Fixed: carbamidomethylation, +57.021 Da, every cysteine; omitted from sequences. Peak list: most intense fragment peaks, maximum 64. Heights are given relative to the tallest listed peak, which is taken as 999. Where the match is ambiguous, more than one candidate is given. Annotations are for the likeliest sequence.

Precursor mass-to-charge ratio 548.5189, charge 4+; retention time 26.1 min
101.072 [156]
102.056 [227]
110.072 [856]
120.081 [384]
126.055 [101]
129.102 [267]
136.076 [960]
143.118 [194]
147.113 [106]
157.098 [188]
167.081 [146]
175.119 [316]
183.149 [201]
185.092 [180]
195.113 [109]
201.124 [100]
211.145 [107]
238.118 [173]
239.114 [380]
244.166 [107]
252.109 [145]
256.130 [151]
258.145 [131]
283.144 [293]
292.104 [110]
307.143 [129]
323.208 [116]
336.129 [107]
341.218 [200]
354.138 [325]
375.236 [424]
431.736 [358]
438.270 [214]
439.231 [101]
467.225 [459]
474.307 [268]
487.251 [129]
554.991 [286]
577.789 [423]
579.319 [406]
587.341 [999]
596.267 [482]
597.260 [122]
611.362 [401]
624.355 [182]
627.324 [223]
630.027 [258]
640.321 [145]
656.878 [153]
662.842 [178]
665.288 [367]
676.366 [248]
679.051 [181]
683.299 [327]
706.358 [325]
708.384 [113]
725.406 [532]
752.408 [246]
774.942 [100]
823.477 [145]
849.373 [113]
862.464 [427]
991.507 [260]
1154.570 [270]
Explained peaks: 175.119 -> y1, 375.236 -> y3, 474.307 -> y4, 611.362 -> y5, 725.406 -> y6, 862.464 -> y7, 431.736 -> y7^2, 991.507 -> y8, 1154.570 -> y9, 577.789 -> y9^2, 627.324 -> y10^2, 662.842 -> y11^2, 706.358 -> y12^2, 239.114 -> b2, 354.138 -> b3, 467.225 -> b4, 596.267 -> b5, 683.299 -> b6, 708.384 -> y6-NH3, 487.251 -> y8-H2O^2, 336.129 -> b3-H2O, 849.373 -> b8-H2O, 439.231 -> a4, 157.098 -> internal SP-CO, 167.081 -> internal SP-H2O, 185.092 -> internal SP, 201.124 -> internal SL, 238.118 -> internal PSA-H2O, 252.109 -> internal HN, 256.130 -> internal PSA, 258.145 -> internal SAV, 102.056 -> imm E, 110.072 -> imm H, 136.076 -> imm Y
Sequences that fit:
  HTDLESPSAVYEHNHVSLR (0.99)
Theoretical neutral mass: 2190.0454 Da
Explained intensity: 61%
Protein match: BTB/POZ domain-containing protein 16 (BTBD16, Q32M84)
Position in protein: 425-443
Observed mass: 2190.046 Da

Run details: The sample comes from Homo sapiens. Proteolytic enzyme: trypsin. Precursor fragmentation: HCD.